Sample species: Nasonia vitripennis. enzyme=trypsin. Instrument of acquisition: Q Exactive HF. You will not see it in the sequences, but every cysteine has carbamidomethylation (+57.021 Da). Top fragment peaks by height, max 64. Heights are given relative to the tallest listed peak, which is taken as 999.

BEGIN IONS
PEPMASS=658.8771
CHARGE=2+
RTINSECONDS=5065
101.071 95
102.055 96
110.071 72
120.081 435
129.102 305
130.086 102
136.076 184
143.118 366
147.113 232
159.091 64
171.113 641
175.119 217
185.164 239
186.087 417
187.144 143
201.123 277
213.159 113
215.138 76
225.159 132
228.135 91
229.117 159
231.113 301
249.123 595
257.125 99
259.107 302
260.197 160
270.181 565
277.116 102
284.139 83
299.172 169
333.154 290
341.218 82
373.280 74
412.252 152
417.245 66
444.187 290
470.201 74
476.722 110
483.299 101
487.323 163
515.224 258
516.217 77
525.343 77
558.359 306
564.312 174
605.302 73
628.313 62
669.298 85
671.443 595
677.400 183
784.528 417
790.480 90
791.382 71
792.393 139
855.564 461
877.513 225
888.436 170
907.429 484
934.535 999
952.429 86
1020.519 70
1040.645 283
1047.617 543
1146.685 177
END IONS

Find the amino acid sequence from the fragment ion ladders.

The precursor ion (m/z 658.8771, charge 2+) has a neutral mass of 1315.740 Da.

y series (read from the C-terminus; start 19.018, water plus a proton):
y1 147.113: +128.095 = K
y2 260.197: +113.084 = L/I
y3 373.280: +113.083 = L/I
y4 487.323: +114.043 = N
y5 558.359: +71.036 = A
y6 671.443: +113.084 = L/I
y7 784.528: +113.085 = L/I
y8 855.564: +71.036 = A
y10 1040.645: +185.081 = a gap (could be A + N, or G + Q, in either order)
From the last y ion to the intact peptide (MH+): 276.10 = a gap (could be E + F, in either order)

What the steps support is (276.10 Da)(185.081 Da)ALLANLLK; they leave the rest open. I and L are not distinguished.

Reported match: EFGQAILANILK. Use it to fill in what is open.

- EF: calculated 276.111, observed 276.10
- GQ: calculated 185.080, observed 185.081
Peptide mass: 1315.750 Da (calculated).

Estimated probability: 90%
Identified fragments: 147.113 y1 | 260.197 y2 | 373.280 y3 | 487.323 y4 | 558.359 y5 | 671.443 y6 | 784.528 y7 | 855.564 y8 | 1040.645 y10 | 277.116 b2 | 129.102 y1-H2O | 130.086 y1-NH3 | 259.107 b2-H2O | 444.187 b4-H2O | 515.224 b5-H2O | 628.313 b6-H2O | 102.055 a1 | 249.123 a2 | 257.125 internal GQA | 299.172 internal LAN | 333.154 internal FGQ | 341.218 internal NIL | 412.252 internal ILAN | 101.071 imm Q | 120.081 imm F